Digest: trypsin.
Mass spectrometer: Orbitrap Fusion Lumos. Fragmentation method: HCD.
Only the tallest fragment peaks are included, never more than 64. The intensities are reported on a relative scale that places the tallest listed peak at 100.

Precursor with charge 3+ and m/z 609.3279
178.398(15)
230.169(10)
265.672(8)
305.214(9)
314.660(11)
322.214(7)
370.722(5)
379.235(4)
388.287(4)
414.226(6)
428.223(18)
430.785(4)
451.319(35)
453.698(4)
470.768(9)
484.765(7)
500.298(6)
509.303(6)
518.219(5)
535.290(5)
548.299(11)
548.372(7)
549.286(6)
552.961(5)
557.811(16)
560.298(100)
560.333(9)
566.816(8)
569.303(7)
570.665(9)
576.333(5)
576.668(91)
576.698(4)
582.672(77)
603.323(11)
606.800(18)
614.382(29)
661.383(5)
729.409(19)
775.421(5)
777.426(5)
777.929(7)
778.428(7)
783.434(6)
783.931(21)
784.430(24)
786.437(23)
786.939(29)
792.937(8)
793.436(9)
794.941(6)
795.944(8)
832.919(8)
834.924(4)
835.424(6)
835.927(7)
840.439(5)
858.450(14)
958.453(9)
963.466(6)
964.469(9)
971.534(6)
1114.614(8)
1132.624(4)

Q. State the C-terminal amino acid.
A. Residue: lysine (K).

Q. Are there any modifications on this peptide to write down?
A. The answer is yes: a TMTpro tag on the N-terminus, phosphorylation on S2 and a TMTpro tag on K9.

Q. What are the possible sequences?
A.
#1 (tmtpro)-RS(ph)LNLEDYK(tmtpro)	99%

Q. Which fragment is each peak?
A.
- y1, 451.319
- y2, 614.382
- y3, 729.409
- y4, 858.450
- y5, 971.534
- b2(2+), 314.660
- b4(2+), 428.223
- b5(2+), 484.765
- b6(2+), 549.286
- b7(2+), 606.800
- y4-H2O, 840.439
- b2-H3PO4(2+), 265.672
- b3-H3PO4(2+), 322.214
- b4-H3PO4(2+), 379.235
- b6-H3PO4(2+), 500.298
- b7-H3PO4, 1114.614
- b7-H3PO4(2+), 557.811
- parent-H3PO4(3+), 576.668
- parent-H2O(3+), 603.323
- cleaved tag, 305.214

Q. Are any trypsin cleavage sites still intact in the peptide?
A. 1 found, after R1.